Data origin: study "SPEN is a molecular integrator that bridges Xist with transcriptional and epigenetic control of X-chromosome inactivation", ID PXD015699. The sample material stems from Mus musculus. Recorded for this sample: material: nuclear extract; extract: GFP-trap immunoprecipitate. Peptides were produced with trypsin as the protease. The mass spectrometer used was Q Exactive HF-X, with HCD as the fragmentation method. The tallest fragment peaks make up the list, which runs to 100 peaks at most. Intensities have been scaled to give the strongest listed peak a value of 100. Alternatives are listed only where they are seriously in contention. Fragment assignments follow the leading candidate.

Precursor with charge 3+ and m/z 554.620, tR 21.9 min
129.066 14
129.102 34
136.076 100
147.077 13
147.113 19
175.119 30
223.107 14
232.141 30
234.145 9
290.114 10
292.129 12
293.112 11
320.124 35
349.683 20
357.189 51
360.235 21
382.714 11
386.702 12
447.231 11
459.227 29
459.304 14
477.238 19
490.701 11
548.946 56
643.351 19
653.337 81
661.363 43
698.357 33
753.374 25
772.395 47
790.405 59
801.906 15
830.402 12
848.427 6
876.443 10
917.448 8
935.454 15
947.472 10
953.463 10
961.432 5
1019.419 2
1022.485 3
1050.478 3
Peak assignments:
y1 +R: 175.119
y2 +G: 232.141
y5 +AGS: 447.231
y8 +PGP: 698.357
y8^2: 349.683
y14^2: 653.337
y16^2 +AE: 753.374
b3 +RAE: 357.189
b7^2: 382.714
b9-17: 947.472
prec-17^3: 548.946
Top hit: RAEPPGREAPGPAGSGR - 90%
PTMs: none; Elemental formula: C68H112N26O23; Monoisotopic mass: 1660.8394 Da; Intensity explained: 36%; Backbone bonds with an ion: 7 of 16; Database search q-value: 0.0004; Order not fixed by the main ion series: A2-E3, P4-R7, E8-A9, P10-P12, A13-S15